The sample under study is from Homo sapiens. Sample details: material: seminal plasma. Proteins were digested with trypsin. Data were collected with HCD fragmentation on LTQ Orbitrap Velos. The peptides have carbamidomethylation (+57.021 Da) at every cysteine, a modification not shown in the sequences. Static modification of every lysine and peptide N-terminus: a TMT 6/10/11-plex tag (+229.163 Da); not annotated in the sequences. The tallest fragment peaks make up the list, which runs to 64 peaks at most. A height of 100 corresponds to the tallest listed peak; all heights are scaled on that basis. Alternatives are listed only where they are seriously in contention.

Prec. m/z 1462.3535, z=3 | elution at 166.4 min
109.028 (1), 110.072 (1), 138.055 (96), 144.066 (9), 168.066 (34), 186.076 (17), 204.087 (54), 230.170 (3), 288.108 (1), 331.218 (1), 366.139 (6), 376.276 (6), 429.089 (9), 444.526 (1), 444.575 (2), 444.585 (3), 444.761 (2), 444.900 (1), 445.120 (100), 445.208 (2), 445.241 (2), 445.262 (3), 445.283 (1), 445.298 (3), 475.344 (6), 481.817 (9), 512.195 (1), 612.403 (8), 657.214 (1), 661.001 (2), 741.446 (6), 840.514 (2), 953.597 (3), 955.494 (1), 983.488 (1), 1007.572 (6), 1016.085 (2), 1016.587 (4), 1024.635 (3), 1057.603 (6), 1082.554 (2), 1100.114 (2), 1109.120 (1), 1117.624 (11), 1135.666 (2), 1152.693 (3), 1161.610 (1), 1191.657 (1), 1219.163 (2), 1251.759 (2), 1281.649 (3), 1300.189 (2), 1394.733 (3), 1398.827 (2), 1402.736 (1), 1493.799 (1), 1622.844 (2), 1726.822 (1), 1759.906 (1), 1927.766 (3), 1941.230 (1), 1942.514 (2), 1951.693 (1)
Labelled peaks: y1+ +K at 376.276, y2+ +V at 475.344, y3+ +H at 612.403, y4+ +E at 741.446, y5+ +V at 840.514, y6+ +L at 953.597, y7+ +A at 1024.635, y8+ +Q at 1152.693, y9+ +V at 1251.759, y10+ +F at 1398.827, b1+ +T at 331.218, b2+ +N at 445.262, b9+ at 1191.657, y8-NH3+ at 1135.666, b11-NH3+ at 1402.736, oxonium HexNAc fragment at 138.055, oxonium HexNAc fragment at 144.066, oxonium HexNAc-2H2O at 168.066, oxonium HexNAc-H2O at 186.076, oxonium HexNAc at 204.087, oxonium HexHexNAc at 366.139, Y0++ at 1016.085, Y1++ at 1117.624, Y2++ at 1219.163, Y3++ at 1300.189, immonium H at 110.072, cleaved tag at 230.170, Y0++ isotope at 1016.587
Ranked matches:
  TNSTFVQALVEHVK, glycosylated (about 2353 Da of glycan, composition uncertain), taking the precursor as the M+1 isotope peak	very likely, 90%
Observed mass: 4384.039 Da